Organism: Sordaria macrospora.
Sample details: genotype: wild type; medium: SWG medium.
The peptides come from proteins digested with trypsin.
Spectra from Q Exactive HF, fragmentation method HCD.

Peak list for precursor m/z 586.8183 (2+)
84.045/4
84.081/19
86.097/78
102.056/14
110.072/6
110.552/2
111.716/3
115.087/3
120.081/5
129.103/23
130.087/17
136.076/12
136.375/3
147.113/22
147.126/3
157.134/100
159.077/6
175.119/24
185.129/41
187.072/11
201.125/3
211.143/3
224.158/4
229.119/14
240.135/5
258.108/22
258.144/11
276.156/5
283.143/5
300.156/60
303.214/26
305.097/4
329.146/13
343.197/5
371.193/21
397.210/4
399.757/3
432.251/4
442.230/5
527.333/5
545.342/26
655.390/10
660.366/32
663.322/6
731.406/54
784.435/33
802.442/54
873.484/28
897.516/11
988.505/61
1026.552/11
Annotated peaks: 175.119 [y1], 303.214 [y2], 545.342 [y4], 660.366 [y5], 731.406 [y6], 802.442 [y7], 873.484 [y8], 988.505 [y9], 185.129 [b2], 300.156 [b3], 371.193 [b4], 442.230 [b5], 527.333 [y4-18], 784.435 [y7-18], 157.134 [a2], 343.197 [a4], 159.077 [DA-28 internal], 187.072 [DA internal], 201.125 [LD-28 internal], 229.119 [LD internal], 240.135 [EK-18 internal], 258.108 [DAA internal], 258.144 [EK internal], 329.146 [DAAA internal], 84.045 [immonium E-18], 84.081 [immonium K-17], 86.097 [immonium L/I], 102.056 [immonium E]
Proposed sequence: ALDAAADIEKR [0.99]
Modifications: none | Theoretical neutral mass: 1171.6197 Da | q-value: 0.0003 | Protein: L-xylulose reductase (SMACR_02649, A0A8S9A606) | Protein positions: 68-78 | Precursor neutral mass: 1171.622 Da